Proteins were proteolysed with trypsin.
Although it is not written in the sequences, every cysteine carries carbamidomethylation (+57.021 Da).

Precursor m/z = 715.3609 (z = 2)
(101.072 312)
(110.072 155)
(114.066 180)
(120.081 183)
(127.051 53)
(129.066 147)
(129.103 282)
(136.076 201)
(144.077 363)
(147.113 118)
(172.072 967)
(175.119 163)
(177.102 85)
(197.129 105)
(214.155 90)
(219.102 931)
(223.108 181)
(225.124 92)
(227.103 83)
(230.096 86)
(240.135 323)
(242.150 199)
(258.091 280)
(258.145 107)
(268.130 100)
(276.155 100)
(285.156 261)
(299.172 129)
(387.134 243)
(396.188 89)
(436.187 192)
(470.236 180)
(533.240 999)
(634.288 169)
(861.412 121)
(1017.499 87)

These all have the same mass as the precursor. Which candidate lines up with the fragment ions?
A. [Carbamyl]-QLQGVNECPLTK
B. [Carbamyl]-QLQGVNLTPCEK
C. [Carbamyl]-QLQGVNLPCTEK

Selected: B, [Carbamyl]-QLQGVNLTPCEK. How many b and y ions does each candidate match? 6 for A, 10 for B and 8 for C.

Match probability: 0.85
Explained peaks: 533.240 = y4, 172.072 = b1, 144.077 = a1, 101.072 = imm Q, 129.103 = y1-H2O, 258.091 = PC internal, 285.156 = b2, 387.134 = PCE internal, 242.150 = LQ internal, 436.187 = y3, 470.236 = b4, 634.288 = y5, 299.172 = LQG internal, 861.412 = y7, 147.113 = y1, 258.145 = y2-H2O, 268.130 = b2-NH3, 276.155 = y2, 214.155 = LQ-CO internal, 396.188 = b3-NH3, 1017.499 = y9, 230.096 = PC-CO internal